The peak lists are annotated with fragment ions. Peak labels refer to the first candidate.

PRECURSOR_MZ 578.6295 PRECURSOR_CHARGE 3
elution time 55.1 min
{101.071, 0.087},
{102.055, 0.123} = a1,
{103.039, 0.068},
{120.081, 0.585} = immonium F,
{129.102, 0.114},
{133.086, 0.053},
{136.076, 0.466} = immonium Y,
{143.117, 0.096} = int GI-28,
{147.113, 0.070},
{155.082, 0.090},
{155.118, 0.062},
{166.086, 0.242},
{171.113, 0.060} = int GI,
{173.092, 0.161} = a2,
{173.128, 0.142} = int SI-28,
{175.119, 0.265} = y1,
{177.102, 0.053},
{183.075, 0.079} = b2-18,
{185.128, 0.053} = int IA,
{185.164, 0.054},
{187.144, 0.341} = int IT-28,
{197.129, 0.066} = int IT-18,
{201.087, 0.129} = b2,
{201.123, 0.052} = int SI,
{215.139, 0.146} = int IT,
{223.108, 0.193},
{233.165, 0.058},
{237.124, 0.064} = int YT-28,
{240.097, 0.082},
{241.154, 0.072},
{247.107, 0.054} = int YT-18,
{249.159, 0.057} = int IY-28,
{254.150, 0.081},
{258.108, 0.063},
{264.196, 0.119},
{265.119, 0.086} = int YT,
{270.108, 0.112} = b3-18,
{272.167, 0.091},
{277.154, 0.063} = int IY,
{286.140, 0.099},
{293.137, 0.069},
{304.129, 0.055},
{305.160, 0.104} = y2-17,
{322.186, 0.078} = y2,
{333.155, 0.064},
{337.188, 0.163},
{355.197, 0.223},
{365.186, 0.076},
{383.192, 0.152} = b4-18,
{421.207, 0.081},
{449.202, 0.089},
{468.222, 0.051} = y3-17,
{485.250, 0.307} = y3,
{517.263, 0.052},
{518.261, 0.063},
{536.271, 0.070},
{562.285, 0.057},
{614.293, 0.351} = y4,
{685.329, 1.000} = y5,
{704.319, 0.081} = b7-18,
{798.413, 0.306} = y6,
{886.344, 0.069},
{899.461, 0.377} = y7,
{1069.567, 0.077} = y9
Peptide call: EASIYTGITIAEYFR
Conf.: 99%
Modifications: none; Elemental formula: C80H120N18O25; Precursor mass error: -0.3 ppm; Bonds covered: 9 of 14

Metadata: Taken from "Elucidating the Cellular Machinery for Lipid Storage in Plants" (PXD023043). In terms of species, the sample is from Nicotiana benthamiana. Leaf lysate GFP-Trap affinity capture, SDS elution, stacking-gel concentration, reduction/alkylation, in-gel trypsin digestion; nanoLC (EASY-nLC 1000, PepMap C18) MS/MS on Q Exactive. The sample: material: leaf GFP affinity capture eluate; extract: GFP-Trap pull-down, in-gel trypsin digest. Proteins were digested with trypsin. Measurements were performed with Q Exactive as the instrument.